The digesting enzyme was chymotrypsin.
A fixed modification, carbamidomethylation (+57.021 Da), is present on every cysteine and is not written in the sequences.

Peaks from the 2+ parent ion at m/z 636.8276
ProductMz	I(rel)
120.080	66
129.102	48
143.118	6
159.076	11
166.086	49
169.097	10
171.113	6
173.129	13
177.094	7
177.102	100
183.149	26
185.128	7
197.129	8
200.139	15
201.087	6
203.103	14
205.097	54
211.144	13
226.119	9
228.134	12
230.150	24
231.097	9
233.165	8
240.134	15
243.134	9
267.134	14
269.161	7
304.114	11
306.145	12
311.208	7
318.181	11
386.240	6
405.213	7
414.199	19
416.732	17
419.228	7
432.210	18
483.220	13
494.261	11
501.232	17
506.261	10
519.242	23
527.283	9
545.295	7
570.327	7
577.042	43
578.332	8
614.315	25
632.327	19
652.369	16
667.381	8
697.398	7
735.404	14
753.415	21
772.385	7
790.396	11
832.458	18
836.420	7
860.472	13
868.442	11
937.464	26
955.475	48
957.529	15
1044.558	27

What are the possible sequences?
GFISDTKSIGTF, very strong, 99%

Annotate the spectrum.
166.086: y1+
267.134: y2+
652.369: y6+
753.415: y7+
868.442: y8+
955.475: y9+
205.097: b2+
318.181: b3+
405.213: b4+
836.420: b8+
306.145: y3-H2O+
419.228: y4-H2O+
506.261: y5-H2O+
735.404: y7-H2O+
937.464: y9-H2O+
177.102: a2+
143.118: internal IG-CO
159.076: internal GT
171.113: internal IG
230.150: internal TK
304.114: internal SDT
386.240: internal KSIG
432.210: internal SDTK
120.080: immonium F

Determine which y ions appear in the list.
y1, y2, y6, y7, y8 and y9.